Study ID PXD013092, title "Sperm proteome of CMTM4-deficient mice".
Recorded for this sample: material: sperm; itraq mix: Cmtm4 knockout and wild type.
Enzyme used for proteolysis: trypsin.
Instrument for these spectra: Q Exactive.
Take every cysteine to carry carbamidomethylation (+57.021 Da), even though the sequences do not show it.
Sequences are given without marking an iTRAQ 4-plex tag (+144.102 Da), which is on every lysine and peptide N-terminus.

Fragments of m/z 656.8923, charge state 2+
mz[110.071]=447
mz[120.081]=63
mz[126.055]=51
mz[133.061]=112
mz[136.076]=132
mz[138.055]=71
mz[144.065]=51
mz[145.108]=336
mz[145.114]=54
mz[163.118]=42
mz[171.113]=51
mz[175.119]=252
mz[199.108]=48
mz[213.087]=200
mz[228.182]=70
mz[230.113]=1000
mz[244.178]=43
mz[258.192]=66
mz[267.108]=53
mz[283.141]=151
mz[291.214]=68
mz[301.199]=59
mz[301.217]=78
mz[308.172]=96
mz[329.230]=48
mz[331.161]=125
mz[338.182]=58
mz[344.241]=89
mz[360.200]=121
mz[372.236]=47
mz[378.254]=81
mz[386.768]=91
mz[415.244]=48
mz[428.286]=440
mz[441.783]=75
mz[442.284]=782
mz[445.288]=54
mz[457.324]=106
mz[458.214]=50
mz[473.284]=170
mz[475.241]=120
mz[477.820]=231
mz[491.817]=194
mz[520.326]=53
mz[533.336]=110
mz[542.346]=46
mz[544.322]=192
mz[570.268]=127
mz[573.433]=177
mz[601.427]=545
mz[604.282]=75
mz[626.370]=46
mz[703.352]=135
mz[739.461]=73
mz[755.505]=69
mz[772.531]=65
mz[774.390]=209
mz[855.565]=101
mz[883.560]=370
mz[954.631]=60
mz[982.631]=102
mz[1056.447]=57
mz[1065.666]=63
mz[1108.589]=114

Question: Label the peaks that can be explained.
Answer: 133.061 = y1, 230.113 = y2, 331.161 = y3, 258.192 = b1, 329.230 = b2, 601.427 = b3, 755.505 = b5, 378.254 = b5++, 883.560 = b6, 442.284 = b6++, 982.631 = b7, 491.817 = b7++, 542.346 = b8++, 213.087 = y2-NH3, 1065.666 = b8-H2O, 533.336 = b8-H2O++, 573.433 = a3, 855.565 = a6, 954.631 = a7, 171.113 = int. TP-CO, 199.108 = int. TP, 283.141 = int. PGQ, 344.241 = int. AK, 145.108 = tag ion

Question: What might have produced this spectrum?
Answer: LAKPGQVTPN, probability 0.99

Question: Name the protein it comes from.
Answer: Inactive ribonuclease-like protein 10 (Rnase10, Q9D5A9), residues 174 to 183.

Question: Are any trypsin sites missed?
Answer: No missed sites.

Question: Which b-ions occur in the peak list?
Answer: b1, b2, b3, b5, b6, b7 and b8.